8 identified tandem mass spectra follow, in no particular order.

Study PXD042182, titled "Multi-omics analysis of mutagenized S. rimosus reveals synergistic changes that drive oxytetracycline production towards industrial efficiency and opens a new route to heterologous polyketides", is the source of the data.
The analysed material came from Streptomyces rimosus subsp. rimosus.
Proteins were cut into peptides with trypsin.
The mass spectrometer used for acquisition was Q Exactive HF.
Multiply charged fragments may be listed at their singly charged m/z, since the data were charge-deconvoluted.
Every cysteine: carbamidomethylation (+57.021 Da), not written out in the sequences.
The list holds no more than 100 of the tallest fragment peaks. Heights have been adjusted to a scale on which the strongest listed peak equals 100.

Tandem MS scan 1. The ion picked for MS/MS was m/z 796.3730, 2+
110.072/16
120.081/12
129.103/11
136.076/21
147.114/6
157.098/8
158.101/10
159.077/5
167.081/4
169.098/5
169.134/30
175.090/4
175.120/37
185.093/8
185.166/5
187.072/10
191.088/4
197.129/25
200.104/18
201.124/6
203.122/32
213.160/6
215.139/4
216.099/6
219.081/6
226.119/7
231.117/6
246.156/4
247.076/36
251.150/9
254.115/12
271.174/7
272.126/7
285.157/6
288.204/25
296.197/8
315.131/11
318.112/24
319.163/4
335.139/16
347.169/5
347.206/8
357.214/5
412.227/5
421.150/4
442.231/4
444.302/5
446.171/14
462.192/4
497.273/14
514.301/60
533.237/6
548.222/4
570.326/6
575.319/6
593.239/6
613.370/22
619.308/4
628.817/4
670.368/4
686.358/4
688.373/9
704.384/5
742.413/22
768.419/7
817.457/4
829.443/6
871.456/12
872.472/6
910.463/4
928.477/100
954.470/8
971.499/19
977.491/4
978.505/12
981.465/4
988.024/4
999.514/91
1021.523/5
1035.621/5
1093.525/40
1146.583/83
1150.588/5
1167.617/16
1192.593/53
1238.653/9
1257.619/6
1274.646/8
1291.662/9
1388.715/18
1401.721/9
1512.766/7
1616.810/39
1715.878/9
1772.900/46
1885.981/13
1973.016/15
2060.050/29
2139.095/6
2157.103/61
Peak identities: 120.081 immonium F | 175.120 y(1)+ | 219.081 a(2)+ | 247.076 b(2)+ | 271.174 y(2)-NH3+ | 288.204 y(2)+ | 315.131 int. DAQ | 318.112 b(3)+ | 446.171 b(4)+ | 497.273 y(4)-NH3+ | 514.301 y(4)+ | 593.239 b(5)+ | 613.370 y(5)+ | 628.817 y(11)-H2O++ | 742.413 y(6)+ | 871.456 y(7)+ | 910.463 y(8)-H2O+ | 928.477 y(8)+ | 999.514 y(9)+ | 1146.583 y(10)+ | 1257.619 y(11)-NH3+ | 1274.646 y(11)+
Candidates, best first:
1. MDAQFAGEEVPELR | 99%
PTMs: none; Precursor error: -2.1 ppm; Backbone bonds with an ion: 11 of 13; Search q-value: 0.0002; Protein match: GlmZ(SRNA)-inactivating NTPase (SRIMR7_31400, A0ABY3ZE02)

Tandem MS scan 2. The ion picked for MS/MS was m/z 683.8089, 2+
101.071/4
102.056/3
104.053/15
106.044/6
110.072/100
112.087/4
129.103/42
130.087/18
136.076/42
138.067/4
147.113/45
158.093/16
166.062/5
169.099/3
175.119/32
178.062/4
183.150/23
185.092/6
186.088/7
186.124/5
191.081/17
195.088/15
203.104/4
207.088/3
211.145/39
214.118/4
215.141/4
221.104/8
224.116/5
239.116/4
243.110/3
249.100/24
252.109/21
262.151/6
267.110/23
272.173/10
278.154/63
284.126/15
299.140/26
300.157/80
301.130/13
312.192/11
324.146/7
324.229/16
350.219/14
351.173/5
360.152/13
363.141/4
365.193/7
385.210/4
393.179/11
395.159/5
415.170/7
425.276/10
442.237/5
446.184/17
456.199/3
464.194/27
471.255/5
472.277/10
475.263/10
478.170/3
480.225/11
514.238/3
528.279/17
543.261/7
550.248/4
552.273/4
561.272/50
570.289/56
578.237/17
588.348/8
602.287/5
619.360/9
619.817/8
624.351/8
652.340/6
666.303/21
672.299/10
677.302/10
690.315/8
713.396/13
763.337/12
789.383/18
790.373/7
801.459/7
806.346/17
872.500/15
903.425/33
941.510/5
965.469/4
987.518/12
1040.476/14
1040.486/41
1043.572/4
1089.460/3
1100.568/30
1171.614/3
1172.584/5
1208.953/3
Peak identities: 102.056 immonium E | 104.053 immonium M | 110.072 immonium H | 129.103 y(1)-H2O+ | 130.087 y(1)-NH3+ | 136.076 immonium Y | 147.113 y(1)+ | 278.154 y(2)+ | 284.126 int. PAD | 299.140 a(2)+ | 393.179 y(3)+ | 446.184 b(3)-H2O+ | 464.194 b(3)+ | 543.261 y(5)-H2O+ | 561.272 y(5)+ | 578.237 b(4)+ | 672.299 y(6)-H2O+ | 677.302 b(5)+ | 690.315 y(6)+ | 789.383 y(7)+ | 806.346 b(6)+ | 903.425 y(8)+ | 1040.486 y(9)+ | 1089.460 b(9)+
Candidates, best first:
1. YYHNVEPADMK | 99%
PTMs: none; Precursor error: +0.7 ppm; Backbone bonds with an ion: 8 of 10; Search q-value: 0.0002; Protein match: NADH dehydrogenase-like protein (SRIMR7_21370, A0ABY3Z3K9)

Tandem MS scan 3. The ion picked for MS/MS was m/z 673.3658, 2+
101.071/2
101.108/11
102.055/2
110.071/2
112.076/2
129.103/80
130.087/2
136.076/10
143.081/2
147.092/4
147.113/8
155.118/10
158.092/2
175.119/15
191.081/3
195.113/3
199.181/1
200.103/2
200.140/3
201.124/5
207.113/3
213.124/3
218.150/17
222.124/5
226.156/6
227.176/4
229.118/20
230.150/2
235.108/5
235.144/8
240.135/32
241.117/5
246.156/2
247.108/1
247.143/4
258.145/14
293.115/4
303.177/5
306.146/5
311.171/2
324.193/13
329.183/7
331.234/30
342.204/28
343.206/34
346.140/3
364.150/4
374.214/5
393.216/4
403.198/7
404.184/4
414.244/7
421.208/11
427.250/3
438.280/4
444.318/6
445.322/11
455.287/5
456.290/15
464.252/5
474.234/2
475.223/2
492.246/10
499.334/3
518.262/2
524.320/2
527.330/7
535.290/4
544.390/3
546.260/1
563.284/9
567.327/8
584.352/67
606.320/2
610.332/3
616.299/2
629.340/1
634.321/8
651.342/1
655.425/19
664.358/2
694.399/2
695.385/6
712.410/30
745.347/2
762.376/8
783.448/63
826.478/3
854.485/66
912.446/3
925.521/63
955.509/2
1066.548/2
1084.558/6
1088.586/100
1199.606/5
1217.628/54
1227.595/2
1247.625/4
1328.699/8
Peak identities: 101.071 immonium Q | 101.108 a(1)+ | 102.055 immonium E | 136.076 immonium Y | 143.081 int. AA | 158.092 y(1)-NH3+ | 175.119 y(1)+ | 200.103 int. AQ | 207.113 int. YA-CO | 230.150 a(2)+ | 235.108 int. YA | 240.135 b(2)-H2O+ | 241.117 b(2)-NH3+ | 246.156 y(2)+ | 258.145 b(2)+ | 293.115 int. EY | 303.177 y(3)+ | 306.146 int. YAA | 346.140 int. EYA-H2O | 364.150 int. EYA | 374.214 y(4)+ | 393.216 a(3)+ | 403.198 b(3)-H2O+ | 404.184 b(3)-NH3+ | 421.208 b(3)+ | 464.252 a(4)+ | 474.234 b(4)-H2O+ | 475.223 b(4)-NH3+ | 492.246 b(4)+ | 535.290 a(5)+ | 546.260 b(5)-NH3+ | 563.284 b(5)+ | 567.327 y(6)-NH3+ | 584.352 y(6)+ | 634.321 b(6)+ | 664.358 precursor-H2O++ | 695.385 y(7)-NH3+ | 712.410 y(7)+ | 745.347 b(7)-NH3+ | 762.376 b(7)+ | 783.448 y(8)+ | 854.485 y(9)+ | 925.521 y(10)+ | 1088.586 y(11)+ | 1217.628 y(12)+
Candidates, best first:
1. KEYAAAQPLAGAR | 99%
PTMs: none; Precursor error: +1.5 ppm; Backbone bonds with an ion: 11 of 12; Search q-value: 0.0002; Protein match: Adenosylhomocysteinase (ahcY, A0ABY3Z5Q4)

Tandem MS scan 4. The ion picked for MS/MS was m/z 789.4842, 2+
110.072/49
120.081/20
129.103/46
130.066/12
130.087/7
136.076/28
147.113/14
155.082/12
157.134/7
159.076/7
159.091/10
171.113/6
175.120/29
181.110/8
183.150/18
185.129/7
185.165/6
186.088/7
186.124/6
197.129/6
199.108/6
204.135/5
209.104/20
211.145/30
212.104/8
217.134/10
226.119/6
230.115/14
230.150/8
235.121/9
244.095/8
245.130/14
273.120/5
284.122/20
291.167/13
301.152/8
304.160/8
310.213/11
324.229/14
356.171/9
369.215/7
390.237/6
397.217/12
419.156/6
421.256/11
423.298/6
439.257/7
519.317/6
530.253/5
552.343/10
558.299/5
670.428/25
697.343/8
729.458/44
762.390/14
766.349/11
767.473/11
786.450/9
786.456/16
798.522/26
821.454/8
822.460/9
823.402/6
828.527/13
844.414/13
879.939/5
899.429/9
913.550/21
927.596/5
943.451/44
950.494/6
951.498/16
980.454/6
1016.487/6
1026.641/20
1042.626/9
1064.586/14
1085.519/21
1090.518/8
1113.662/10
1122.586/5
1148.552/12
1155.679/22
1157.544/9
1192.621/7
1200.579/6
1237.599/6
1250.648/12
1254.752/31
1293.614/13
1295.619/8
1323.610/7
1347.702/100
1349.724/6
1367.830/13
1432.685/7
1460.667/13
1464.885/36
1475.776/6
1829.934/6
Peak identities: 175.120 y(1)+ | 183.150 a(2)+ | 211.145 b(2)+ | 310.213 int. PIV | 324.229 b(3)+ | 423.298 b(4)+ | 439.257 int. PIVE | 552.343 b(5)+ | 670.428 y(6)+ | 798.522 y(7)+ | 913.550 y(8)+ | 1026.641 y(9)+ | 1155.679 y(10)+ | 1254.752 y(11)+ | 1367.830 y(12)+ | 1464.885 y(13)+
Candidates, best first:
1. LPIVELDKPVSVLR | 99%
PTMs: none; Precursor error: -0.9 ppm; Backbone bonds with an ion: 9 of 13; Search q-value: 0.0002; Protein match: RNA methyltransferase (SRIMR7_09785, A0ABY3Z1S0)

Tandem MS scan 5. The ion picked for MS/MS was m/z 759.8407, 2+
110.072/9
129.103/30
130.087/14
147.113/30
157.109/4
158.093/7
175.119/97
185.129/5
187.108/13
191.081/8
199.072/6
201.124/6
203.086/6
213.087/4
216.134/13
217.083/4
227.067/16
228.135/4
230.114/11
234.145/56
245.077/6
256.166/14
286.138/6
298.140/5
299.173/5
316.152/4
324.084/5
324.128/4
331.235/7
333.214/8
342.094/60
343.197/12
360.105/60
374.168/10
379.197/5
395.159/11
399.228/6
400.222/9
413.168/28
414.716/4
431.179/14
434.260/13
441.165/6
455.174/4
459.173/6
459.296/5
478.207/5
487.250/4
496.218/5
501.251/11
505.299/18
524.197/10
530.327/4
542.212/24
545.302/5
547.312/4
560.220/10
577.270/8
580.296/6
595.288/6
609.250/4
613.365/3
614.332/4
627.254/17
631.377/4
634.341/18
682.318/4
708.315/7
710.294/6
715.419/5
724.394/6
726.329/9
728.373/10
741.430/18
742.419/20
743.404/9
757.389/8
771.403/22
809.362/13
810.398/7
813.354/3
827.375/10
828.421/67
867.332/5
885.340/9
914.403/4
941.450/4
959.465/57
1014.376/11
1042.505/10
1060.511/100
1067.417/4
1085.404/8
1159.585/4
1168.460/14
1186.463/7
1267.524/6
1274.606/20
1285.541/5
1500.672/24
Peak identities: 110.072 immonium H | 129.103 y(1)-H2O+ | 130.087 y(1)-NH3+ | 147.113 y(1)+ | 187.108 int. VS | 201.124 int. VT | 216.134 y(2)-H2O+ | 217.083 a(2)+ | 227.067 b(2)-H2O+ | 234.145 y(2)+ | 245.077 b(2)+ | 298.140 int. DVT-H2O | 316.152 int. DVT | 333.214 y(3)+ | 342.094 b(3)-H2O+ | 360.105 b(3)+ | 414.716 y(8)++ | 431.179 a(4)+ | 434.260 y(4)+ | 441.165 b(4)-H2O+ | 455.174 int. MGHE | 459.173 b(4)+ | 505.299 y(5)+ | 542.212 b(5)-H2O+ | 560.220 b(5)+ | 580.296 y(11)++ | 634.341 y(6)+ | 771.403 y(7)+ | 828.421 y(8)+ | 867.332 b(8)-H2O+ | 885.340 b(8)+ | 941.450 y(9)-H2O+ | 959.465 y(9)+ | 1014.376 b(9)+ | 1042.505 y(10)-H2O+ | 1060.511 y(10)+ | 1067.417 b(10)-H2O+ | 1159.585 y(11)+ | 1168.460 b(11)-H2O+ | 1186.463 b(11)+ | 1267.524 b(12)-H2O+ | 1274.606 y(12)+ | 1285.541 b(12)+
Candidates, best first:
1. EDDVTMGHEATVSK | 99%
PTMs: none; Precursor error: +0.0 ppm; Backbone bonds with an ion: 12 of 13; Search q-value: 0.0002; Protein match: FeS cluster assembly protein SufB (sufB, A0ABY3Z8R3)

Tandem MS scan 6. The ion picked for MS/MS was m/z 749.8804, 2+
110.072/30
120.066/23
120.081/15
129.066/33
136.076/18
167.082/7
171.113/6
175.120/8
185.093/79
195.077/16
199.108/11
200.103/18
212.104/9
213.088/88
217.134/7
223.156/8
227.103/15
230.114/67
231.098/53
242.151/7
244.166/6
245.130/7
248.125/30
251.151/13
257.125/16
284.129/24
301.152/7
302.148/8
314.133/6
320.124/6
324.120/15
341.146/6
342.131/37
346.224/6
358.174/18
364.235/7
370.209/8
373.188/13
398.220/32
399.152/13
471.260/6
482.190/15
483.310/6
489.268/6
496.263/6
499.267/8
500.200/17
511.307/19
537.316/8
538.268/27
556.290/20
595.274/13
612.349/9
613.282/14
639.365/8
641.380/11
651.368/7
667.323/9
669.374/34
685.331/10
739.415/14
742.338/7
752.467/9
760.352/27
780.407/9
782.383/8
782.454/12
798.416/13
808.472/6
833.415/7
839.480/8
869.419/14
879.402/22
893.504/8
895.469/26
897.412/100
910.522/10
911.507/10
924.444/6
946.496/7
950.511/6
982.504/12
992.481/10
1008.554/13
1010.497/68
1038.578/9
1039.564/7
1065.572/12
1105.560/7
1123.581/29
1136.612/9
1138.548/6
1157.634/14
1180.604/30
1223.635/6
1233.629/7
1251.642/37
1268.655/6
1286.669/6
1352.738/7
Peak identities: 110.072 immonium H | 120.066 y(1)+ | 120.081 immonium F | 129.066 int. GA | 171.113 int. IG | 185.093 a(2)+ | 195.077 b(2)-H2O+ | 199.108 int. PE-CO | 200.103 int. AQ | 213.088 b(2)+ | 223.156 int. HI-CO | 227.103 int. PE | 230.114 y(2)-H2O+ | 231.098 y(2)-NH3+ | 242.151 int. IGA | 248.125 y(2)+ | 251.151 int. HI | 257.125 int. GAQ | 301.152 y(3)-H2O+ | 314.133 a(3)+ | 324.120 b(3)-H2O+ | 342.131 b(3)+ | 358.174 y(4)-H2O+ | 364.235 int. HII | 370.209 y(7)++ | 398.220 int. LFH | 399.152 b(4)+ | 471.260 y(5)-H2O+ | 482.190 b(5)-H2O+ | 489.268 y(5)+ | 499.267 int. TLFH | 500.200 b(5)+ | 511.307 int. LFHI | 595.274 b(6)-H2O+ | 613.282 b(6)+ | 739.415 y(7)+ | 742.338 b(7)-H2O+ | 760.352 b(7)+ | 869.419 a(8)+ | 879.402 b(8)-H2O+ | 897.412 b(8)+ | 982.504 a(9)+ | 992.481 b(9)-H2O+ | 1010.497 b(9)+ | 1105.560 b(10)-H2O+ | 1123.581 b(10)+ | 1157.634 y(11)+ | 1180.604 b(11)+ | 1233.629 b(12)-H2O+ | 1251.642 b(12)+ | 1268.655 y(12)-H2O+ | 1286.669 y(12)+
Candidates, best first:
1. DPEGTLFHIIGAQT | 99%
PTMs: none; Precursor error: -0.1 ppm; Backbone bonds with an ion: 12 of 13; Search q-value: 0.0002; Protein match: 27 kDa antigen Cfp30B (SRIMR7_36310, A0ABY3ZE21)

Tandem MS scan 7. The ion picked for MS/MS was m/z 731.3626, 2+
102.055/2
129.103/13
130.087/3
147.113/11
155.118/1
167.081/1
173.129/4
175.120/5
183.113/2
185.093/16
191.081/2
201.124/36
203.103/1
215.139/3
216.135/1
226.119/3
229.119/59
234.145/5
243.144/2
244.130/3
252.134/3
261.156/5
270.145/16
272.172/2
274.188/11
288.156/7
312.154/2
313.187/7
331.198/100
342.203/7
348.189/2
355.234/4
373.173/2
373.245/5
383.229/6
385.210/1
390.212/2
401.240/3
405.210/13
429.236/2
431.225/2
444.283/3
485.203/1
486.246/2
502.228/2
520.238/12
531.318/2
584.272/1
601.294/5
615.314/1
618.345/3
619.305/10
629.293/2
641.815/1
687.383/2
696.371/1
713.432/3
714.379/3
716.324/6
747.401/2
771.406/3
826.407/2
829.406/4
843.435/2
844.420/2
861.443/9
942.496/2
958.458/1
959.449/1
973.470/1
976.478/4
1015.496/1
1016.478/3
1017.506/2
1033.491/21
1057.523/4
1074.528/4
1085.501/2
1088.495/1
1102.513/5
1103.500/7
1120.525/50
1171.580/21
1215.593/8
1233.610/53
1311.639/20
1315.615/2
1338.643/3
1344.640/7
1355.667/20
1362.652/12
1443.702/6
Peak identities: 102.055 immonium E | 129.103 y(1)-H2O+ | 130.087 y(1)-NH3+ | 147.113 y(1)+ | 201.124 a(2)+ | 229.119 b(2)+ | 243.144 y(2)-H2O+ | 244.130 y(2)-NH3+ | 261.156 y(2)+ | 342.203 b(3)+ | 348.189 y(3)+ | 373.173 int. LSGD | 401.240 a(4)+ | 405.210 y(4)+ | 429.236 b(4)+ | 431.225 y(8)++ | 502.228 y(5)-H2O+ | 520.238 y(5)+ | 619.305 y(6)+ | 747.401 y(7)+ | 844.420 y(8)-NH3+ | 861.443 y(8)+ | 942.496 b(9)+ | 958.458 y(9)-H2O+ | 959.449 y(9)-NH3+ | 976.478 y(9)+ | 1033.491 y(10)+ | 1057.523 b(10)+ | 1102.513 y(11)-H2O+ | 1103.500 y(11)-NH3+ | 1120.525 y(11)+ | 1215.593 y(12)-H2O+ | 1233.610 y(12)+ | 1315.615 b(13)+ | 1344.640 y(13)-H2O+ | 1362.652 y(13)+
Candidates, best first:
1. VELSGDNKVDGSNK | 99%
PTMs: none; Precursor error: -0.0 ppm; Backbone bonds with an ion: 13 of 13; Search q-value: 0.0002; Protein match: ATP-dependent zinc metalloprotease FtsH (ftsH1, A0ABY3Z1S7)

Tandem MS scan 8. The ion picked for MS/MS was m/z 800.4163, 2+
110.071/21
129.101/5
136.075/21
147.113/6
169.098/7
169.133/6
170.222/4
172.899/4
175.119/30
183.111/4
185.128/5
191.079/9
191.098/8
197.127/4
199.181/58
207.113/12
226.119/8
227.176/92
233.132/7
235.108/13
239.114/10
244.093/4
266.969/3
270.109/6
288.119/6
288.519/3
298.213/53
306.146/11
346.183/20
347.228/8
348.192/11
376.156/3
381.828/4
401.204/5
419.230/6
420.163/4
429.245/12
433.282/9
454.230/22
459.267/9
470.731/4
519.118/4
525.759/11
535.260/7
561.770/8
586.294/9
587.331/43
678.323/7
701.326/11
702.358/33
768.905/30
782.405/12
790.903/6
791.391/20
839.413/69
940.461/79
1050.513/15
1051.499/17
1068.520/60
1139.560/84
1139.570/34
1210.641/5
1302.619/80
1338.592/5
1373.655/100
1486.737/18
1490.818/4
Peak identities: 110.071 immonium H | 136.075 immonium Y | 175.119 y(1)+ | 185.128 int. LA | 199.181 a(2)+ | 207.113 int. AY-CO | 227.176 b(2)+ | 235.108 int. AY | 239.114 int. TH | 244.093 int. DQ | 298.213 b(3)+ | 306.146 int. AYA | 346.183 y(3)+ | 348.192 int. LAY | 419.230 int. LAYA | 459.267 y(4)+ | 470.731 y(8)++ | 525.759 y(9)-H2O++ | 561.770 y(10)-NH3++ | 587.331 y(5)+ | 678.323 y(12)-H2O++ | 702.358 y(6)+ | 839.413 y(7)+ | 940.461 y(8)+ | 1050.513 y(9)-H2O+ | 1051.499 y(9)-NH3+ | 1068.520 y(9)+ | 1139.560 y(10)+ | 1302.619 y(11)+ | 1373.655 y(12)+ | 1486.737 y(13)+
Candidates, best first:
1. LLAYAQTHDQIGNR | 99%
PTMs: none; Precursor error: +1.0 ppm; Backbone bonds with an ion: 12 of 13; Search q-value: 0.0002; Protein match: Malto-oligosyltrehalose trehalohydrolase (treZ, A0ABY3YVX9)